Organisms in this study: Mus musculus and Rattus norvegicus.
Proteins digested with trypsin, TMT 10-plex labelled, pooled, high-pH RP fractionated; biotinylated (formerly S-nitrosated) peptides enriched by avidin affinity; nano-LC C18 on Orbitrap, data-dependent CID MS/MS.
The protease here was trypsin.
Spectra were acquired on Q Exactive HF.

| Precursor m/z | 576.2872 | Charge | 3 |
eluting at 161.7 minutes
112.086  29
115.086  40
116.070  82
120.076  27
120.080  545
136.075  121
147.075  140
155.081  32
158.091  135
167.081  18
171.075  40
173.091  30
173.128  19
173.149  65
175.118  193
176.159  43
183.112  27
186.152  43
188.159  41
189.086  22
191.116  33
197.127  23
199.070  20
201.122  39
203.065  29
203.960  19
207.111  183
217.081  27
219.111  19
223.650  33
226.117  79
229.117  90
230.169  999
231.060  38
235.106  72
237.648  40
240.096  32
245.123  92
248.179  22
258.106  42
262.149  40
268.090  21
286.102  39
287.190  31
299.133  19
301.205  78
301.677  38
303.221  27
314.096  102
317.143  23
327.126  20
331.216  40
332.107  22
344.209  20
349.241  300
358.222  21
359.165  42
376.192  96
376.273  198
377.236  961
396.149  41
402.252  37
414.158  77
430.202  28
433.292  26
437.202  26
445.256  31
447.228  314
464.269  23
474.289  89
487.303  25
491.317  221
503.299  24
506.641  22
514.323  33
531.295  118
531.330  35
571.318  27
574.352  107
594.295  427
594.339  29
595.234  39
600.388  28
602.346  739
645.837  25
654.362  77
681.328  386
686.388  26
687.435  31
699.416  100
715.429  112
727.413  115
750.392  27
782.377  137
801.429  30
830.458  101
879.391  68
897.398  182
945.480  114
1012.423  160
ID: (+229.16)-FPQLDDTSFANSR (confidence 99%)
Modifications: a TMT 6/10/11-plex tag on the N-terminus
Theoretical neutral mass: 1725.8525 Da
Precursor mass error: -7.4 ppm
Intensity explained: 72%
Measured neutral mass: 1725.840 Da
Stretches of unproven order: none
Ions assigned: 230.17: whole tag; 377.24: b1; 602.35: b3; 120.08: imm. F; 594.30: y5; 681.33: y6; 447.23: y4; 349.24: a1; 175.12: y1; 207.11: int(SF-28); 897.40: y8; 1012.42: y9; 782.38: y7; 158.09: y1-17; 945.48: b6; 715.43: b4; 574.35: a3; 314.10: int(DDT-18); 830.46: b5; 376.19: y3; 245.12: y2-17; 229.12: int(LD); 474.29: b2; 226.12: int(PQ); 235.11: int(SF); 879.39: y8-18; 359.17: y3-17; 171.08: int(TS-18); 262.15: y2; 201.12: int(LD-28); 231.06: int(DD); 191.12: int(FA-28); 687.44: a4; 203.07: int(DD-28); 112.09: imm. R-17; 430.20: y4-17; 217.08: int(DT); 332.11: int(DDT); 189.09: int(TS); 199.07: int(DT-18); 219.11: int(FA)
Another precursor seems to contribute: (+229.16)-ATEPVISFYDK(+229.16) (3+, m/z 576.66): 376.27: y1; 402.25: b2; 531.30: b3; 654.36: y3; 727.41: b5; 801.43: y4